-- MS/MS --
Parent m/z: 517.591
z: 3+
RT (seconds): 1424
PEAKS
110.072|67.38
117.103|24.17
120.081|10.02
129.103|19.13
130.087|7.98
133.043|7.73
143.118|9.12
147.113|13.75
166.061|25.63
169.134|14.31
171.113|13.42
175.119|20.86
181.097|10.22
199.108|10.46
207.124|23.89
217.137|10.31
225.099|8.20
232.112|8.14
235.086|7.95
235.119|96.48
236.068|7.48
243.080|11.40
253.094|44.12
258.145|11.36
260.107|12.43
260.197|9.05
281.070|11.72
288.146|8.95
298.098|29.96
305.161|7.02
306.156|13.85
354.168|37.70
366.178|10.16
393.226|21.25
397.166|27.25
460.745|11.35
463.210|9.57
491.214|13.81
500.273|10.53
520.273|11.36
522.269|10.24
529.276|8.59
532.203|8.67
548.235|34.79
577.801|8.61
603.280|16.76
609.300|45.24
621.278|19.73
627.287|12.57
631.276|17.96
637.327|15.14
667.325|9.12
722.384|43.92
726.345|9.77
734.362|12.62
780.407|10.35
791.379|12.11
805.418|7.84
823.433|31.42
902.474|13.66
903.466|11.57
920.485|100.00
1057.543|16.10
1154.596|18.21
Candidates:
1. VC(+57.02)HPHPTLSEAFR: almost certain
Elemental formula: C68H103N21O19S
Theoretical neutral mass: 1549.7460 Da
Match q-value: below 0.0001
Order not shown by the fragments: A11-F12
What each peak is: y8 (920.485), HP internal (235.119), imm H (110.072), y5 (609.300), y6 (722.384), y7 (823.433), C(+57.02)H internal (298.098), b3 (397.166), HP-CO internal (207.124), y3 (393.226), y1 (175.119), y10 (1154.596), b5 (631.276), a5 (603.280), y9 (1057.543), y11-H2O²⁺ (637.327), y8-H2O (902.474), PT-CO internal (171.113), b2 (260.107), y8-NH3 (903.466), y9-H2O²⁺ (520.273), y8²⁺ (460.745), PT internal (199.108), y4 (522.269), PT-H2O internal (181.097), imm F (120.081), y12²⁺ (726.345), y10²⁺ (577.801), y9²⁺ (529.276), a2 (232.112), y7-H2O (805.418), imm C(cam) (133.043), y2-NH3 (305.161)

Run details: Proteolysis was carried out with trypsin. Peptide fragmentation: HCD.